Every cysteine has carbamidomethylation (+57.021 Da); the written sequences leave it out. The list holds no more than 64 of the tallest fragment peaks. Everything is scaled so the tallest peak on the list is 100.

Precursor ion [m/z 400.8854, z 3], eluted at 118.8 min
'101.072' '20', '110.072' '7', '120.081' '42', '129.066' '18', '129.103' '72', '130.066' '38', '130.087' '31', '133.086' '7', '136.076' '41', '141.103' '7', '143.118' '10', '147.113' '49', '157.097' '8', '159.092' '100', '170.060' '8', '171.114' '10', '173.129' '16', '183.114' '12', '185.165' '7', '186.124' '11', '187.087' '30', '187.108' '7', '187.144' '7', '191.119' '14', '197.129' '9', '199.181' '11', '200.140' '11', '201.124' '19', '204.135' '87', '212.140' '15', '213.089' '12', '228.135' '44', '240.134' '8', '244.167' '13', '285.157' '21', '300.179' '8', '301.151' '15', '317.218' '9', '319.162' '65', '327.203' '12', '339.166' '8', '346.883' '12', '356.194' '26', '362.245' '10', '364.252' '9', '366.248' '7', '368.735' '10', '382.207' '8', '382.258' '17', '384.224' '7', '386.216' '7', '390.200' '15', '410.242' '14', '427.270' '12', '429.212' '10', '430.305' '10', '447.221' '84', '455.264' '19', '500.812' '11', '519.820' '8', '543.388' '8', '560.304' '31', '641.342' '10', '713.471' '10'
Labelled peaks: 147.113 is y1 +K, 204.135 is y2 +G, 319.162 is y3 +N[Deamidated], 390.200 is y4 +A, 447.221 is y5 +G, 560.304 is y6 +L, 129.066 is b2 +AG, 228.135 is b3 +V, 356.194 is b4 +Q, 455.264 is b5 +V, 641.342 is b6 +W, 129.103 is y1-H2O, 130.087 is y1-NH3, 186.124 is y2-H2O, 187.108 is y2-NH3, 301.151 is y3-H2O, 187.087 is y4-NH3++, 339.166 is b4-NH3, 101.072 is a2, 200.140 is a3, 427.270 is a5, 143.118 is int. LG-CO, 157.097 is int. GV, 171.114 is int. LG, 285.157 is int. GVQ, 327.203 is int. VQV, 384.224 is int. GVQV, 159.092 is imm(W)
Candidates, best first:
* AGVQVWLGAN[Deamidated]GK | 0.99
PTMs: deamidation on N10
Calculated mass: 1199.6299 Da
Share of listed intensity explained: 64%
Bond coverage: 10 of 11
Protein match: IgGFc-binding protein (FCGBP, Q9Y6R7)
Organism: Homo sapiens
Order not fixed by the main ion series: A1-G2

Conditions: The sample was sourced from Homo sapiens. Recorded for this sample: material: colorectal tissue, microdissected cells (FFPE); clinical group: cancer. Digestion enzyme: trypsin. Peptides were fragmented with HCD.